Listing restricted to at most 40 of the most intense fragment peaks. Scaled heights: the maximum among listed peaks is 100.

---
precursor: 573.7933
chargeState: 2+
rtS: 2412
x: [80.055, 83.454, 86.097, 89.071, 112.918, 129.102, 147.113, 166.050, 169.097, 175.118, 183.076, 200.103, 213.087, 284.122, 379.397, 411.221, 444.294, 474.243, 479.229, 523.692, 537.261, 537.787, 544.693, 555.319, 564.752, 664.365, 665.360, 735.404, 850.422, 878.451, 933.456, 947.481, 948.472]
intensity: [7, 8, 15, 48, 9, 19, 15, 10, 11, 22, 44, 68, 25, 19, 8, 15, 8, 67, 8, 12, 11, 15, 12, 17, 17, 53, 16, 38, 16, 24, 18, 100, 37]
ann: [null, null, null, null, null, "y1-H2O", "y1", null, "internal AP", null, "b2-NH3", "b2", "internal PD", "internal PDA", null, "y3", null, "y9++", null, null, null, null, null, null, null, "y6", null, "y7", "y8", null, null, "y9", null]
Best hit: AQPDAPGVYTK, 0.99
Modifications: none
Explained intensity: 60%
Bonds covered: 6 of 10
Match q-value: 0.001
From protein: Anionic trypsin-2 (Prss2, P07146)
Residues: 221-231
Measured neutral mass: 1145.572 Da
Cleavage: one end was not made by the enzyme

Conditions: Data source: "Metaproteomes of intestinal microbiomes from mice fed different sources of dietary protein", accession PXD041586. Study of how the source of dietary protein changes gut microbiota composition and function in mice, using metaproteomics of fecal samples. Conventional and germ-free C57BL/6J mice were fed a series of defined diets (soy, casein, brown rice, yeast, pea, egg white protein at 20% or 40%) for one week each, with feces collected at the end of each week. Sample details: strain: C57BL/6J; material: feces; treatment: 20% casein protein diet. Cleavage enzyme: trypsin. Fragmentation by HCD; spectra measured on Q Exactive HF.